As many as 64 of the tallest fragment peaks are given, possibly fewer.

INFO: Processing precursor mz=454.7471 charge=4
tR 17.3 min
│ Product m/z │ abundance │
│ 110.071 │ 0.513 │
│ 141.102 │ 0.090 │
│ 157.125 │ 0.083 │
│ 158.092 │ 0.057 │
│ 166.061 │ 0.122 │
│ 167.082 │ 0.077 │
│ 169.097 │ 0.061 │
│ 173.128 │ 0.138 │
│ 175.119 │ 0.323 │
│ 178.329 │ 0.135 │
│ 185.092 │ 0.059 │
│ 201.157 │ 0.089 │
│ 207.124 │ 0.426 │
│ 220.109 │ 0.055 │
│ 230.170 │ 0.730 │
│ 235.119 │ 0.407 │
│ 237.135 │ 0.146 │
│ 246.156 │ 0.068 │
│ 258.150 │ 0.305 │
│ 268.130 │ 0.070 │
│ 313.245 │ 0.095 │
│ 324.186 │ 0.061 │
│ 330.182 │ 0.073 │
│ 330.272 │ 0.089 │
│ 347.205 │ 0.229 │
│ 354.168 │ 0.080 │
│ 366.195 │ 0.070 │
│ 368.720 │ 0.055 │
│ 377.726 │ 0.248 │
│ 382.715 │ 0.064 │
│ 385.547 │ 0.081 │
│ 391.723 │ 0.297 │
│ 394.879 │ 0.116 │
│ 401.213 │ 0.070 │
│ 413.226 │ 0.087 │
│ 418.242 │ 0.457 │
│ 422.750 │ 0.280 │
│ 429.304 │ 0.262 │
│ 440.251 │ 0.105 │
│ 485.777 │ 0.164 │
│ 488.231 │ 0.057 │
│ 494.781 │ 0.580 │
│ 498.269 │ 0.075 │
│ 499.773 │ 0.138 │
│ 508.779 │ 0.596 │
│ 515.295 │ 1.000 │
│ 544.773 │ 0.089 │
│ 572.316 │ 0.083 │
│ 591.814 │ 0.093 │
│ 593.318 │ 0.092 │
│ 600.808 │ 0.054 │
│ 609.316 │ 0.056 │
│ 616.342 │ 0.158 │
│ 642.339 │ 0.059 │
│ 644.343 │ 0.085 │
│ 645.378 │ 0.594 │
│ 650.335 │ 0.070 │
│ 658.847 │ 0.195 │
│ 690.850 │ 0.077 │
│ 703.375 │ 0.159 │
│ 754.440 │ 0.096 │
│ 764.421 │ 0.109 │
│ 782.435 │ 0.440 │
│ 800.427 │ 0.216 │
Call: K(tmt)ATDHPHPSTPATAR
Confidence: 0.55
Could also be: (tmt)-KATDHPHPSTPATAR [0.45]
Too few site-determining ions to place the modification firmly.
Protein match: Citron Rho-interacting kinase (CIT, O14578)
Residues: 1297-1311
Precursor neutral mass: 1814.959 Da
Peak annotations for the first candidate: 175.119 (y1), 246.156 (y2), 347.205 (y3), 418.242 (y4), 515.295 (y5), 258.150 (y5++), 616.342 (y6), 703.375 (y7), 800.427 (y8), 429.304 (b2), 645.378 (b4), 782.435 (b5), 391.723 (b5++), 440.251 (b6++), 508.779 (b7++), 158.092 (y1-NH3), 330.182 (y3-NH3), 401.213 (y4-NH3), 498.269 (y5-NH3), 764.421 (b5-H2O), 382.715 (b5-H2O++), 499.773 (b7-H2O++), 591.814 (b9-H2O++), 642.339 (b10-H2O++), 330.272 (a1), 754.440 (a5), 141.102 (internal PA-CO), 167.082 (internal PS-H2O), 169.097 (internal PA), 185.092 (internal PS), 207.124 (internal HP-CO), 235.119 (internal HP), 110.071 (immonium H), 230.170 (tag ion)

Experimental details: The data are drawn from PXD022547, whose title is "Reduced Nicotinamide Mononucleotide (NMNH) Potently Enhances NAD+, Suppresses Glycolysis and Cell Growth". The sample material stems from Homo sapiens. The sample: material: cultured cells. The peptides come from proteins digested with trypsin. How were the spectra acquired? On Orbitrap Fusion Lumos, using HCD.